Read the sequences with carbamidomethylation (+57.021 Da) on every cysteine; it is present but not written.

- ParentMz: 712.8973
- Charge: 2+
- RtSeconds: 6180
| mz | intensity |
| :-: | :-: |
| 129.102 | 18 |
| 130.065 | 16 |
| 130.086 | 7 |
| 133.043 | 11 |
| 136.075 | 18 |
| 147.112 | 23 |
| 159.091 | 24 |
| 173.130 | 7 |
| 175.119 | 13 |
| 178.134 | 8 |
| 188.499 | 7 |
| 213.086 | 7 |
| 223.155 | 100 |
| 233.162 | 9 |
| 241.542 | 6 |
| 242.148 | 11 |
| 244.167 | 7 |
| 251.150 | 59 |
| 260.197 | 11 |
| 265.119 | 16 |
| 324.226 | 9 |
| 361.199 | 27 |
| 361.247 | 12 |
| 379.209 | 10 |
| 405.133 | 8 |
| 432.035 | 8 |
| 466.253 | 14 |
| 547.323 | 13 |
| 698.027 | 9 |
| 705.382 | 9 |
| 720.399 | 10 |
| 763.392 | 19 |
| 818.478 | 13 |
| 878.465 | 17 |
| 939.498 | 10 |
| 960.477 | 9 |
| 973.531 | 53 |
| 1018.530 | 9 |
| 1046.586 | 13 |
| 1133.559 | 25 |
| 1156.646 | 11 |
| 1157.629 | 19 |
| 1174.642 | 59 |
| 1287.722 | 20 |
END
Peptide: HIQIDLSAWTLK (confidence 99%)
Mods: none; Formula: C66H105N17O18; Matched intensity: 62%; Bonds covered: 9 of 11; Residues the ladder does not order: I4-D5, S7-A8
What each peak is: y1-H2O (129.102), y1-NH3 (130.086), y1 (147.112), immonium W (159.091), a2 (223.155), internal IQ (242.148), b2 (251.150), y2 (260.197), b3-H2O (361.199), y3 (361.247), b3 (379.209), y4 (547.323), y6 (705.382), b6 (720.399), y7 (818.478), b8 (878.465), y9 (1046.586), y10-H2O (1156.646), y10-NH3 (1157.629), y10 (1174.642), y11 (1287.722)

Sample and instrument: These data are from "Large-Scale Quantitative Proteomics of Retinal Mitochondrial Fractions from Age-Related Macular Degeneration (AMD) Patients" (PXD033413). Material from Homo sapiens was analysed. Conditions of this sample: material: retinal pigment epithelium, organelle-enriched fraction; clinical group: no AMD (Minnesota Grading System stage 1). Peptides were produced with trypsin as the protease. Mass spectrometer: Orbitrap Fusion Lumos.